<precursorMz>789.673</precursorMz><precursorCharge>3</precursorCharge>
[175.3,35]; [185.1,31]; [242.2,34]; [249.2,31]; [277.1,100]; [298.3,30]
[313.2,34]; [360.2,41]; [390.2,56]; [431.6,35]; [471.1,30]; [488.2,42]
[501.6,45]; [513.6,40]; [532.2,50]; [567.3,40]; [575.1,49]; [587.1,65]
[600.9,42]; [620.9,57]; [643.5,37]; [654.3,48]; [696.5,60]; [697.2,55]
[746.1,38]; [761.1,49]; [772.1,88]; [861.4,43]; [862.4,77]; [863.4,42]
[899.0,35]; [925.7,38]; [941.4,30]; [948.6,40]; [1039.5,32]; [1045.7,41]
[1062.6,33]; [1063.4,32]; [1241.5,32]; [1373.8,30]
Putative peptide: M[Oxidation]EIQEDDVPTLW[Dioxidation]AHGFC[Carbamidomethyl]DR
Confidence in the match: probable, 90%
PTMs: oxidation on M1, dioxidation on W12 and carbamidomethylation on C17
Calculated mass: 2365.9943 Da
Intensity explained: 36%
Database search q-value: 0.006
Order not shown by the fragments: M1-E2, P9-W12, A13-H14, G15-C17
Assigned peaks: y1 (175.3), a2 (249.2), b2 (277.1), b3 (390.2), y5 (654.3), y11++ (696.5), y12++ (746.1), y14++ (861.4), y7 (862.4), y7 isotope (863.4), y15++ (925.7), b17++ (1039.5), y11-H2O (1373.8)

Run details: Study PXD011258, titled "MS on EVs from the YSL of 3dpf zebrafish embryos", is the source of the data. The sample originates from Danio rerio. Recorded for this sample: material: extracellular vesicles. The enzyme used for digestion was trypsin. How were the spectra acquired? On LTQ Orbitrap, using HCD. Fragment masses are of low resolution, good to about 0.5 m/z.